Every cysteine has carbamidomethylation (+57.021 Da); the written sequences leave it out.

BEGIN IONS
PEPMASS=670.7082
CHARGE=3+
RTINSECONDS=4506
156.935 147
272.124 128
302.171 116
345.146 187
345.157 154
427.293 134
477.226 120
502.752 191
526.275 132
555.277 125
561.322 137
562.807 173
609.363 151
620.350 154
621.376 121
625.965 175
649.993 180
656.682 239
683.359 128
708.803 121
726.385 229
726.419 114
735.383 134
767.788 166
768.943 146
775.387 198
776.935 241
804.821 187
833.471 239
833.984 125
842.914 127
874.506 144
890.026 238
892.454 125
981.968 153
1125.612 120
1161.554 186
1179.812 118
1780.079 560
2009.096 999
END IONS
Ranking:
1. CAILTTLIHLVQGLGADSK [probable, 90%]
Elemental formula: C88H152N24O27S | Calculated mass: 2009.0979 Da | Precursor error: +2.4 ppm | Intensity explained: 22% | Bonds covered: 7 of 18 | Protein: Importin-11 (IPO11, Q9UI26) | Protein positions: 621-639 | Organism: Homo sapiens | Observed mass: 2009.103 Da
Identified fragments:
  477.226 y5
  775.387 y8
  562.807 y11++
  726.419 y14++
  776.935 y15++
  833.471 y16++
  890.026 y17++
  345.157 b3
  609.363 b11-H2O++

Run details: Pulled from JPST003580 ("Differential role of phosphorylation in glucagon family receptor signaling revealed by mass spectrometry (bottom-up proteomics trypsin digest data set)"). Taxonomy: Homo sapiens. Sample details: strain: FreeStyle 293-F; material: cells; treatment: biotinylated GCGR agonist; dose: 1 µM; time: 10 min. Proteins were digested with trypsin.